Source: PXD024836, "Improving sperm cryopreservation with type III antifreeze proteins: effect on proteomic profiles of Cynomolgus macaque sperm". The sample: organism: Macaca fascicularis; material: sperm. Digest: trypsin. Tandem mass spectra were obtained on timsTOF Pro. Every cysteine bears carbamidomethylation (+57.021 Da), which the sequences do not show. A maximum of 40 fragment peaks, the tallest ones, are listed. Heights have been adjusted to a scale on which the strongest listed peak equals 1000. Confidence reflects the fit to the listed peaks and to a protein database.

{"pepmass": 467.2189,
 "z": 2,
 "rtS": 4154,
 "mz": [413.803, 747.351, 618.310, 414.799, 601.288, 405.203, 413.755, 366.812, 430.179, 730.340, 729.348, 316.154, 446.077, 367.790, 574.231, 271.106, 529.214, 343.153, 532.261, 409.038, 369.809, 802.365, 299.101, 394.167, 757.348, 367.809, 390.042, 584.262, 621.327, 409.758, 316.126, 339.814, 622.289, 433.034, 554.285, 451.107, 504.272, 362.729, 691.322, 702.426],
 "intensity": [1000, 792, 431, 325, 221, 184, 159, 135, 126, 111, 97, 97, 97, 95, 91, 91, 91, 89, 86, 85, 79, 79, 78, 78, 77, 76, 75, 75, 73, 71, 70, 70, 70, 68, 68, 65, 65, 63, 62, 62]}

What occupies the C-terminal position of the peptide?
Arginine (R).

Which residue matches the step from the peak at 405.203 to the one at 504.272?
That is a gap of 99.069, so it matches valine (V) (residue mass 99.068).

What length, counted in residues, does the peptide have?
7 residues.

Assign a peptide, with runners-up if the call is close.
WENVTER (near certain)

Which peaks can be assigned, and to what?
y6 747.35, y5 618.31, y5-NH3 601.29, y3 405.20, y6-NH3 730.34, y6-H2O 729.35, b2 316.13, y4 504.27

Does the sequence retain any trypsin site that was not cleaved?
The peptide contains none.

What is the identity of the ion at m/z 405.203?
The ion y3 gives the peak at m/z 405.203; it corresponds to the last 3 residues (TER), charge 1+.

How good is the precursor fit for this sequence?
By calculation the m/z is 467.2249, which means an error of -12.8 ppm.